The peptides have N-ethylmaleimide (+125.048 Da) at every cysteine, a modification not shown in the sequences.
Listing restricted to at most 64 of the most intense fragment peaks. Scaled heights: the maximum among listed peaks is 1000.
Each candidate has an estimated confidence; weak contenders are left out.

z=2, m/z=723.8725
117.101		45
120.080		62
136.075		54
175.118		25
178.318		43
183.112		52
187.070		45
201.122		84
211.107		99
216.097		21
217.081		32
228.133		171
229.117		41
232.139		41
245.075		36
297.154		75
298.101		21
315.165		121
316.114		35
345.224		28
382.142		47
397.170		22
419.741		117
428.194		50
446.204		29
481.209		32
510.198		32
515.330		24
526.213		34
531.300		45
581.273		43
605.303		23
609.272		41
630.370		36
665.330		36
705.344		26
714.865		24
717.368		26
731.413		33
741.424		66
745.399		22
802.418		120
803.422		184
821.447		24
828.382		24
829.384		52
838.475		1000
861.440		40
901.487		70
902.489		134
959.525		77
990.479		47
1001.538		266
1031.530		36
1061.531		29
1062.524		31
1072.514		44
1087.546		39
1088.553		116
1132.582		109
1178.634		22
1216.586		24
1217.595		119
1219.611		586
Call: VQSMYPPELLNR
Chance of being right: 0.99
Alternatives: none
Modifications: none | Error: -2.2 ppm | Cleavages seen: 7 of 11 | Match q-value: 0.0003 | Observed mass: 1445.730 Da | Stretches of unproven order: V1-Q2, P7-E8, L9-N11
What each peak is: Y immonium (136.075), y1 (175.118), b2-NH3 (211.107), QS internal (216.097), b2 (228.133), b3-H2O (297.154), b3 (315.165), SMY internal (382.142), y7^2+ (419.741), b4-H2O (428.194), b4 (446.204), QSMY internal (510.198), y4 (515.330), a5 (581.273), b5 (609.272), y11-H2O^2+ (665.330), parent-H2O^2+ (714.865), y6 (741.424), y7-NH3 (821.447), y7 (838.475), y8 (1001.538), y9 (1132.582), y10 (1219.611)
Further peaks fit a co-eluting peptide: RTVFIGGLDFAESEENVRK (3+, m/z 723.04): b7 (731.413), y7 (861.440), b9 (959.525), y8 (990.479)

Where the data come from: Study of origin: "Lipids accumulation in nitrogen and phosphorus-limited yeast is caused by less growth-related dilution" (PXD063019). Species listed for the study: Yarrowia lipolytica and Rhodotorula toruloides. Experimental condition: strain: IFO0880; material: cells; method: label-free data-dependent acquisition, Orbitrap Fusion Lumos. Proteins were cut into peptides with trypsin. Fragmentation was done with HCD.